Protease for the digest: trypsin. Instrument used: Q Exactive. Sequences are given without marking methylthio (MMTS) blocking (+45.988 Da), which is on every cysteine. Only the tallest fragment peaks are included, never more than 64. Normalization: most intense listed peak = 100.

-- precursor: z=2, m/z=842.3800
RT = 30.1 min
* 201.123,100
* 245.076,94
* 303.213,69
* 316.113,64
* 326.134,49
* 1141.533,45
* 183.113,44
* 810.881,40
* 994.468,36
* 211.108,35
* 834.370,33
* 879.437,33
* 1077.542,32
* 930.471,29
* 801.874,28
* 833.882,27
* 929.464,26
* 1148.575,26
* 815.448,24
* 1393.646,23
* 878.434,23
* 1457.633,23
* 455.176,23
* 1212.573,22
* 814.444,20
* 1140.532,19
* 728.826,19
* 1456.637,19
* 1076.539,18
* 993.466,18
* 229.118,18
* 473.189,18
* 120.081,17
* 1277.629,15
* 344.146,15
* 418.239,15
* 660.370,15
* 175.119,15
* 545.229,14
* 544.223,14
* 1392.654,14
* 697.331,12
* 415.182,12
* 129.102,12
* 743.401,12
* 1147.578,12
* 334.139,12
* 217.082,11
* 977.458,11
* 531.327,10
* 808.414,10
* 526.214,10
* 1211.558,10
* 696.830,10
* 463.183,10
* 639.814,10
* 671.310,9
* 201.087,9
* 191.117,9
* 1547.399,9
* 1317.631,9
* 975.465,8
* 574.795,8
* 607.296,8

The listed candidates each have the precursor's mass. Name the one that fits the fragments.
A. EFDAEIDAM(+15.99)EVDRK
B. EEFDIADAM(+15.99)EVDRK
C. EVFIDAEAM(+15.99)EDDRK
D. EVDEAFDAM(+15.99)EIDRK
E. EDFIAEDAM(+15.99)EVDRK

Option D.

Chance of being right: 0.99
Annotated peaks:
y2	303.213
y3	418.239
y4	531.327
y5	660.370
y7	878.434
y8	993.466
y9	1140.532
y10	1211.558
b2	229.118
b3	344.146
b4	473.189
b5	544.223
y1-H2O	129.102
y6-CH4SO	743.401
y7-CH4SO	814.444
y8-CH4SO	929.464
y8-H2O	975.465
y9-CH4SO	1076.539
y10-CH4SO	1147.578
b2-H2O	211.108
b3-H2O	326.134
b4-H2O	455.176
b5-H2O	526.214
a2	201.123
internal DEA	316.113
internal AFD	334.139
internal VDEA	415.182
internal DEAF	463.183
imm(F)	120.081
y8-CH4SO isotope	930.471